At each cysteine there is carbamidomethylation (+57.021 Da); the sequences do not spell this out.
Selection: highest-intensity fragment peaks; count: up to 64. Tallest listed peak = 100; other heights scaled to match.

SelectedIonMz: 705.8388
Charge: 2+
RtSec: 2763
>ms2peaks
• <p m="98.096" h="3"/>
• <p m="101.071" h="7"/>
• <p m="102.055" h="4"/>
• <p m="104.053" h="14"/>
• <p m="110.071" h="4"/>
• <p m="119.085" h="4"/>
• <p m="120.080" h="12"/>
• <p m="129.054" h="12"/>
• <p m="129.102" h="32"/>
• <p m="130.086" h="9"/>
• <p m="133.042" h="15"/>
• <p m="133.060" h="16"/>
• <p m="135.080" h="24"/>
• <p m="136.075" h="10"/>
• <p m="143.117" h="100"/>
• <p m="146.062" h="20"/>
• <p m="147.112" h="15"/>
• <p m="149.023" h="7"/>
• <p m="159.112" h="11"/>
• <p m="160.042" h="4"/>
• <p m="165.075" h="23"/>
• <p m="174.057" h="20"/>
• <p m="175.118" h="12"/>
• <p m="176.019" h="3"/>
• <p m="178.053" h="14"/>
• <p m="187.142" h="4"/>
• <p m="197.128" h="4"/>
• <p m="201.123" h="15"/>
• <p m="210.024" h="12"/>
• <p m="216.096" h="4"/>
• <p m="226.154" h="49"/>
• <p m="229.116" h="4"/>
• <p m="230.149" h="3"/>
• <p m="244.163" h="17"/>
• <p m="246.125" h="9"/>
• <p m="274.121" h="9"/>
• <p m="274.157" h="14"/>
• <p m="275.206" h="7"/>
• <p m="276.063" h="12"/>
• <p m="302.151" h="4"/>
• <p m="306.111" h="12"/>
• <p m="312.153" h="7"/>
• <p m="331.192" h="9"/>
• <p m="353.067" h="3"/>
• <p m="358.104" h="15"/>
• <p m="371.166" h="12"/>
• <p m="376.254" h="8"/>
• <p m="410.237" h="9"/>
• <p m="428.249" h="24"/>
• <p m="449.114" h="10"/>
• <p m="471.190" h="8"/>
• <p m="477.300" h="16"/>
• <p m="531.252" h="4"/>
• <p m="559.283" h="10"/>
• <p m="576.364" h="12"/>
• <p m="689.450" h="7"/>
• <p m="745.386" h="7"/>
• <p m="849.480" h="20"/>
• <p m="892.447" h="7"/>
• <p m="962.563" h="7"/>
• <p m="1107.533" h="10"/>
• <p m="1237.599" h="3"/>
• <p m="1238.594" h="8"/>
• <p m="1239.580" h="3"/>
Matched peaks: y1-18 = 129.102, a1 = 146.062, y7 = 849.480, b1 = 174.057, y4 = 477.300, C(cam) immonium = 133.042, y1 = 147.112, M immonium = 104.053, y5 = 576.364, b3 = 449.114, y1-17 = 130.086, y3 = 376.254, y2 = 275.206, y8 = 962.563, y6 = 689.450
Sequences that fit:
1. (+42.01)-MDCLCIVTTKK - firm
PTMs: acetylation on the N-terminus; Calculated mass: 1409.6717 Da; Precursor error: -6.1 ppm; Intensity explained: 27%; Measured neutral mass: 1409.663 Da; Stretches of unproven order: D2-C3

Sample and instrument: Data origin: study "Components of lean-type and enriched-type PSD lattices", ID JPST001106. Conditions of this sample: organism: Rattus norvegicus. The digest was prepared with trypsin. Fragmentation by HCD; spectra measured on Q Exactive.